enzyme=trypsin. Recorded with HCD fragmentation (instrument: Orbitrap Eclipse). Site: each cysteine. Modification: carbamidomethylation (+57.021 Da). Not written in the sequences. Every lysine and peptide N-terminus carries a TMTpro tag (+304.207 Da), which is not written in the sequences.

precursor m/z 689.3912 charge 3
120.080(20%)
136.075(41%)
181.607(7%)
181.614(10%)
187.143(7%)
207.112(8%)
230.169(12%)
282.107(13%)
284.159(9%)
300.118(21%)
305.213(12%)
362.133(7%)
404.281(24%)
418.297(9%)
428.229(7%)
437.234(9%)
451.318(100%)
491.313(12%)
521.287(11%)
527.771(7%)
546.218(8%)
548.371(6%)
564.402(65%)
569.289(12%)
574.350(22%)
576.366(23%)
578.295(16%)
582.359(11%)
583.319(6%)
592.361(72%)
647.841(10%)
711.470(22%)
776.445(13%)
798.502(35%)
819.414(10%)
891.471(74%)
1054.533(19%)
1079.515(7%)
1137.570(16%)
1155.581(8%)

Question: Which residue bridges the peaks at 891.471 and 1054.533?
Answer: It works out to 163.062, which fits tyrosine (Y) (residue mass 163.063).

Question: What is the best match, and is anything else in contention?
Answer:
- VSTPSDYTLSFLK - very strong, 99%

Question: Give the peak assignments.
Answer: 451.318 y1 | 891.471 b6 | 592.361 b3 | 564.402 y2 | 136.075 Y immonium | 798.502 y4 | 404.281 b1 | 574.350 b3-H2O | 711.470 y3 | 300.118 internal PSD | 120.080 F immonium | 1054.533 b7 | 1137.570 b8-H2O | 282.107 internal PSD-H2O | 776.445 b5 | 491.313 b2 | 305.213 intact tag | 1155.581 b8

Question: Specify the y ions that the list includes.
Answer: y1, y2, y3 and y4.

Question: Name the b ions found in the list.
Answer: b1, b2, b3, b5, b6, b7 and b8.